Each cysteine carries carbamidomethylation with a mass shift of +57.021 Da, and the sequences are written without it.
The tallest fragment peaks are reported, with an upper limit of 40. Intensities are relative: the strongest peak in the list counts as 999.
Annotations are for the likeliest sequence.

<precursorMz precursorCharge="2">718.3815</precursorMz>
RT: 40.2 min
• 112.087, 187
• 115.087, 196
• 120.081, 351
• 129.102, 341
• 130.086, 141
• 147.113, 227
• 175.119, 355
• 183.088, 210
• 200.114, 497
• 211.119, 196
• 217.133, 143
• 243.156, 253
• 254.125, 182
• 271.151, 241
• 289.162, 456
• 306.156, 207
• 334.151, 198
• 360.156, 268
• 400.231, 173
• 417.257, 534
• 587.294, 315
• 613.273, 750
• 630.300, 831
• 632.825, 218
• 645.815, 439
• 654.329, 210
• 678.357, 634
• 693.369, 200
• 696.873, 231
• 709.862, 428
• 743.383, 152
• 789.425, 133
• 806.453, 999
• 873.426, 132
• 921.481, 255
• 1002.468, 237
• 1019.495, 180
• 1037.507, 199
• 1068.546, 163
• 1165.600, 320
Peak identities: 147.113 (y1), 417.257 (y3), 693.369 (y5), 806.453 (y6), 921.481 (y7), 1068.546 (y8), 1165.600 (y9), 200.114 (b1), 271.151 (b2), 630.300 (b5), 743.383 (b6), 1019.495 (b8), 129.102 (y1-H2O), 130.086 (y1-NH3), 400.231 (y3-NH3), 789.425 (y6-NH3), 254.125 (b2-NH3), 613.273 (b5-NH3), 873.426 (b7-NH3), 1002.468 (b8-NH3), 243.156 (a2), 709.862 (precursor-NH3^2), 360.156 (int(PFD)), 112.087 (R-NH3 immonium), 120.081 (F immonium)
Candidate sequences:
* [+43.0058]-RAPFDLFENRK - firm
PTMs: carbamylation on the N-terminus
Molecular formula: C64H98N20O18
Error: +8.1 ppm
Matched intensity: 66%
Bond coverage: 8 of 10
From protein: Heat shock protein HSP 90-alpha (HSP90AA1, P07900)
Measured neutral mass: 1434.748 Da

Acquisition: This one is from Homo sapiens. Sample details: clinical group: histologically normal; time: adult; material: CD4+ T cells; extract: basic reversed-phase peptide fractionation; method: basic reversed-phase fractionation, LTQ Orbitrap Velos; fraction: 16. The proteins underwent trypsin digestion. The peptide ions were fragmented by HCD.